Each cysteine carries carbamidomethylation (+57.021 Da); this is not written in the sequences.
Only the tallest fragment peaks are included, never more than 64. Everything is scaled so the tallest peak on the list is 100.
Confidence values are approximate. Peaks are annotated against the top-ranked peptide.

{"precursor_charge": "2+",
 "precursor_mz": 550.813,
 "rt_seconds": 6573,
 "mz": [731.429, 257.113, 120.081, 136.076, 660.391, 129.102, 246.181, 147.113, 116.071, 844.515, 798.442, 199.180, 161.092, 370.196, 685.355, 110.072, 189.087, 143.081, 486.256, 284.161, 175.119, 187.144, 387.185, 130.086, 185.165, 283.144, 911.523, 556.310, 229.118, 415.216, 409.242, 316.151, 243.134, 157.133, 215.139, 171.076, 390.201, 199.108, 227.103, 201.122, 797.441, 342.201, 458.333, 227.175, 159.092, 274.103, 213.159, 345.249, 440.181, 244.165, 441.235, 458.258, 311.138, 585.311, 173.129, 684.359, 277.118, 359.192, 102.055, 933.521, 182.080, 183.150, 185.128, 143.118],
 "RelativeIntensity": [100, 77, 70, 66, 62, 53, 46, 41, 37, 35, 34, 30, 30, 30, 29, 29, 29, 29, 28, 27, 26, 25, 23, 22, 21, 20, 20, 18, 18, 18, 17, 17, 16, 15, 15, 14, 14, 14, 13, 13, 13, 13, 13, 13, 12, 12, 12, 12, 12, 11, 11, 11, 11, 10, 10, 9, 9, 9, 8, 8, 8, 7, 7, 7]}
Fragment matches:
- 147.113: y1 +K
- 246.181: y2 +V
- 345.249: y3 +V
- 458.333: y4 +L
- 660.391: y6 +SD
- 731.429: y7 +A
- 844.515: y8 +L
- 257.113: b2 +[Formyl]-EV
- 370.196: b3 +L
- 441.235: b4 +A
- 129.102: y1-H2O
- 130.086: y1-NH3
- 229.118: a2
- 342.201: a3
- 274.103: internal-ASD
- 316.151: internal-SDL
- 387.185: internal-LASD
- 415.216: internal-SDLV
- 102.055: imm E
What it could be: {"[Formyl]-EVLASDLVVK": "90%"}
Molecular formula: C49H85N11O17; Calculated mass: 1099.6125 Da; Share of listed intensity explained: 41%; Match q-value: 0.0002; Observed mass: 1099.611 Da; Residues whose order the peaks leave open: E1-V2, S5-D6

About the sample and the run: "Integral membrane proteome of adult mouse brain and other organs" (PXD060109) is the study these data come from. The biological material was derived from Mus musculus. Sample details: genotype: wild type; material: spleen; extract: integral membrane fraction (carbonate-extracted); time: adult. Protease for the digest: trypsin.